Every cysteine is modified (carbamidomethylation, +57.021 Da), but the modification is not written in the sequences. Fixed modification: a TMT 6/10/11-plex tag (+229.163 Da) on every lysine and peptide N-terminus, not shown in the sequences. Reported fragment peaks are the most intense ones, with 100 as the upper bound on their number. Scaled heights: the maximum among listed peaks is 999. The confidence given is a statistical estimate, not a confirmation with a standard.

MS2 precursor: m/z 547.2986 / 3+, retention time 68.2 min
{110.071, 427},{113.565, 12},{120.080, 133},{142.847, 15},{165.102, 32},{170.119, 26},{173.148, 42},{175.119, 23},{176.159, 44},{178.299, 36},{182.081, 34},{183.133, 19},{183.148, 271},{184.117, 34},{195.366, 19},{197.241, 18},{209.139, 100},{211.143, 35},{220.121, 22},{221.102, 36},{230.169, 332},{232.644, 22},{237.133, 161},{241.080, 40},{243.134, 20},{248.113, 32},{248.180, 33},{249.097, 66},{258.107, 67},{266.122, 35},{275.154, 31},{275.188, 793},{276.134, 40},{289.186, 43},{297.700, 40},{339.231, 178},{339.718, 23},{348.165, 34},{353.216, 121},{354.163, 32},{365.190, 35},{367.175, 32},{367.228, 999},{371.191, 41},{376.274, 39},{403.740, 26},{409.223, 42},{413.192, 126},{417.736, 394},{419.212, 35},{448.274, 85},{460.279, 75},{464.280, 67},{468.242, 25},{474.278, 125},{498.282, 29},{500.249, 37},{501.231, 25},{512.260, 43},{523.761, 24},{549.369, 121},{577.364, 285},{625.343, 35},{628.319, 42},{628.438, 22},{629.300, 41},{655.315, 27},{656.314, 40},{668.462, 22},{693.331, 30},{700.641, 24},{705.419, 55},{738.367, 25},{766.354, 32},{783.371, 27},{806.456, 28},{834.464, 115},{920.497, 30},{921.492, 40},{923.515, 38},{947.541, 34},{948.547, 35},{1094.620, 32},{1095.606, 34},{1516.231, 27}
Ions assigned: 110.071: immonium H, 120.080: immonium F, 182.081: y1, 183.148: PI-CO internal, 184.117: b1++, 209.139: HV-CO internal, 211.143: PI internal, 230.169: whole tag, 232.644: b2++, 237.133: HV internal, 243.134: EI internal, 258.107: QE internal, 266.122: QH internal, 276.134: FQ internal, 289.186: b3++, 339.231: a1, 353.216: b4++, 365.190: QHV internal, 367.228: b1, 371.191: IQE internal, 409.223: b5-NH3++, 413.192: FQH internal, 417.736: b5++, 464.280: b2, 468.242: PIQE internal, 474.278: b6++, 512.260: FQHV internal, 549.369: a3, 577.364: b3, 628.319: y10-H2O++, 693.331: y5, 705.419: b4, 834.464: b5, 947.541: b6, 948.547: b6 M+1, 1094.620: b7
First choice: HPIQEIFQHVY
Confidence: very high, 99%
Theoretical neutral mass: 1638.8721 Da; Error: +1.1 ppm; Backbone bonds with an ion: 8 of 10; From protein: Sphingomyelin phosphodiesterase 2 (Smpd2, O70572); Neutral mass: 1638.874 Da; Peptide ends: one end was not made by the enzyme; Residues the ladder does not order: Q8-V10

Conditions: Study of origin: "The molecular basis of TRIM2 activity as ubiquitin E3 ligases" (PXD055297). Species in the dataset: Homo sapiens and Mus musculus. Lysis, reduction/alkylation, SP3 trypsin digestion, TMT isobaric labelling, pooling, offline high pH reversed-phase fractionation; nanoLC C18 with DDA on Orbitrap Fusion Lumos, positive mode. Recorded for this sample: method: TMT isobaric labelling, high pH reversed-phase fractionation, nanoLC-MS/MS DDA; fraction: fraction 3. The protease used was trypsin. Fragmentation mode: HCD.